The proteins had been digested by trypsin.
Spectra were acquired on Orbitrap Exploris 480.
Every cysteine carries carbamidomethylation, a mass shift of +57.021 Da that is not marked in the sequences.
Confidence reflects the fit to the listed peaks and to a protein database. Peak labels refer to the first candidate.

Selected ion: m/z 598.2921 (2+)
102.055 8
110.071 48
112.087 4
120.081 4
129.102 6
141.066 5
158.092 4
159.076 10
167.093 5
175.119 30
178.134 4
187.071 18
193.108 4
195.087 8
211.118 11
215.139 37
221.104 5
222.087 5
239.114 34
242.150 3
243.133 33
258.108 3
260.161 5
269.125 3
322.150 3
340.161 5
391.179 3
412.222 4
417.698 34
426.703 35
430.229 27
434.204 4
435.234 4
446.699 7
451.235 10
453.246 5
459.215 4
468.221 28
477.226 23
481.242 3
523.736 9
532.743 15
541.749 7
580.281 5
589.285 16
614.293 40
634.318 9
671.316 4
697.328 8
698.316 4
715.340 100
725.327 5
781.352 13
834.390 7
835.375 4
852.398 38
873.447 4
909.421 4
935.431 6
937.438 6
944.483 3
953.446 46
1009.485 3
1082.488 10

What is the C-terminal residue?
The residue is arginine (R).

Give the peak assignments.
175.12 (y1 +R) | 614.29 (y4 +YFE) | 715.34 (y5 +T) | 852.40 (y6 +H) | 426.70 (y6++) | 953.45 (y7 +T) | 477.23 (y7++) | 1082.49 (y8 +E) | 541.75 (y8++) | 243.13 (b2 +LE) | 481.24 (b4 +TH) | 158.09 (y1-NH3) | 434.20 (y3-NH3) | 697.33 (y5-H2O) | 698.32 (y5-NH3) | 834.39 (y6-H2O) | 835.38 (y6-NH3) | 417.70 (y6-H2O++) | 935.43 (y7-H2O) | 468.22 (y7-H2O++) | 532.74 (y8-H2O++) | 215.14 (a2) | 453.25 (a4) | 589.29 (prec-H2O++) | 211.12 (int TH-CO) | 221.10 (int TH-H2O) | 239.11 (int TH) | 322.15 (int THT-H2O) | 340.16 (int THT) | 102.06 (immonium E) | 110.07 (immonium H) | 112.09 (immonium R-NH3) | 120.08 (immonium F)

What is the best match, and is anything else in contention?
LETHTYFER
Posterior probability: 0.99
Lower-ranked matches: none in contention

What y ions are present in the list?
y1, y4, y5, y6, y7 and y8.

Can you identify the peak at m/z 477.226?
At m/z 477.226 the ion is y7++, which denotes the last 7 residues (THTYFER), charge 2+.